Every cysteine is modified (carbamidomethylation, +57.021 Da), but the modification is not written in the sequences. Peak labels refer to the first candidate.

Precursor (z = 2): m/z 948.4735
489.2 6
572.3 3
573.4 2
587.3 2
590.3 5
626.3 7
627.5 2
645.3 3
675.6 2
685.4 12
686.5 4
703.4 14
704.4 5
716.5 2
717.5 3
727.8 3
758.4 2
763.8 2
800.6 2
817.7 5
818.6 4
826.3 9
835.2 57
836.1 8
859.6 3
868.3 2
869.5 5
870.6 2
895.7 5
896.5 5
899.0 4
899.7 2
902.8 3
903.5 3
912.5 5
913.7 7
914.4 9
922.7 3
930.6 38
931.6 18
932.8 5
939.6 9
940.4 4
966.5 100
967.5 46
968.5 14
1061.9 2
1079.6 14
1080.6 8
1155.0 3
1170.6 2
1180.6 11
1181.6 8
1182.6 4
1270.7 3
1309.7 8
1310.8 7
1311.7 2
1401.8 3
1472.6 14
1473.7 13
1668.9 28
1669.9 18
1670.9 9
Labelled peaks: y(5) (626.3), y(7) +GW (869.5), y(8) +P (966.5), y(9) +L (1079.6), y(10) +T (1180.6), y(11) +E (1309.7), y(12) +Y (1472.6), y(14) +PV (1668.9), y(14)^2+ (835.2), y(15)^2+ +K (899.0), b(6) (716.5), b(7) +T (817.7), b(8) +L (930.6), b(11) +PGW (1270.7), b(12) +M (1401.8), b(7)-NH3 (800.6), b(8)-H2O (912.5), b(8)-NH3 (913.7), precursor-H2O^2+ (939.6), y(5) M+1 (627.5), b(7) M+1 (818.6), y(7) M+1 (870.6), b(8) M+1 (931.6), y(8) M+1 (967.5), y(9) M+1 (1080.6), y(10) M+1 (1181.6), y(11) M+1 (1310.8), y(12) M+1 (1473.7), y(14) M+1 (1669.9)
First choice: VKPVYETLPGWMCSTK
Certainty: 99%
Modifications: only the fixed ones
Elemental formula: C86H134N20O24S2
Matched intensity: 73%
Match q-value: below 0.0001
Taxon: Eubacterium limosum
Observed mass: 1894.932 Da

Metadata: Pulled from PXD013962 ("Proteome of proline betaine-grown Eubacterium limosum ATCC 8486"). Taxon: Eubacterium limosum. Conditions of this sample: strain: ATCC 8486; material: cells; medium: defined medium with 50 mM proline betaine; treatment: growth substrate proline betaine. Proteins were proteolysed with trypsin. Run on Orbitrap Fusion. Fragment masses are of low resolution, good to about 0.5 m/z.